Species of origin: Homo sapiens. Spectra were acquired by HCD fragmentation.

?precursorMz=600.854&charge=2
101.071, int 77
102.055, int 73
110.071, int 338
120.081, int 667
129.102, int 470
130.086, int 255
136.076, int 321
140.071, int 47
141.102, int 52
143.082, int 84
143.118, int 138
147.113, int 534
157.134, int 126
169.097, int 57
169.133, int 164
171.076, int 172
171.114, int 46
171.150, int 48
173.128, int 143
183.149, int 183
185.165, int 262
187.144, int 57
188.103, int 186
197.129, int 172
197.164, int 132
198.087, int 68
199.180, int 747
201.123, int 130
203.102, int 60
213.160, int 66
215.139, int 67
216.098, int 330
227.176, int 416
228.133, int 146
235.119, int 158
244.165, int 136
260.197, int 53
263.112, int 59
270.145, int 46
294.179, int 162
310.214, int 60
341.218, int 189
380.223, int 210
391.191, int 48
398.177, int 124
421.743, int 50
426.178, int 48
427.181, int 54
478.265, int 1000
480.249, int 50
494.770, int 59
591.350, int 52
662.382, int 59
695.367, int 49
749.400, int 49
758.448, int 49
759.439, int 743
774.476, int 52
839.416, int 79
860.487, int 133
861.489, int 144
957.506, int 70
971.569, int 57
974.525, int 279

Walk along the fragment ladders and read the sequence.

In neutral form, the 2+ precursor at m/z 600.854 has a mass of 1199.693 Da.

From a start of water plus a proton (19.018), the y ions read from the C-terminal end:
y1 147.113: +128.095 = K
y2 294.179: +147.066 = F
y4 478.265: +184.086 = a gap that fits P + S (order open)
y5 591.350: +113.085 = L/I
y6 662.382: +71.032 = A
y7 759.439: +97.057 = P
y8 860.487: +101.048 = T
y9 974.525: +114.038 = N
MH+ minus the last y ion: 226.18 = perhaps L/I + L/I

Start at 1.007 (a proton) and follow the b series from the N-terminus:
b2 227.176: +226.169 = perhaps L/I + L/I
b3 341.218: +114.042 = N

These steps get as far as [226.169 Da]NTPAL[184.086 Da]FK, leaving the gaps open. Each L may be isoleucine.

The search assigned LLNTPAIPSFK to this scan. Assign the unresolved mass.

226.169 Da is LL, whose residues add up to 226.168.
184.086 Da is PS, whose residues add up to 184.085.
The whole peptide comes to 1199.691 Da, against 1199.693 measured.

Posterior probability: 99%
Annotation: immonium F at 120.081, y1-H2O at 129.102, y1-NH3 at 130.086, PA-CO internal at 141.102, y1 at 147.113, PA internal at 169.097, NT-CO internal at 188.103, NT-H2O internal at 198.087, a2 at 199.180, NT internal at 216.098, b2 at 227.176, LN internal at 228.133, TPA internal at 270.145, y2 at 294.179, b3 at 341.218, y7(2+) at 380.223, y8-H2O(2+) at 421.743, y4 at 478.265, y5 at 591.350, y6 at 662.382, y7 at 759.439, y8 at 860.487, y8 13C at 861.489, y9-NH3 at 957.506, y9 at 974.525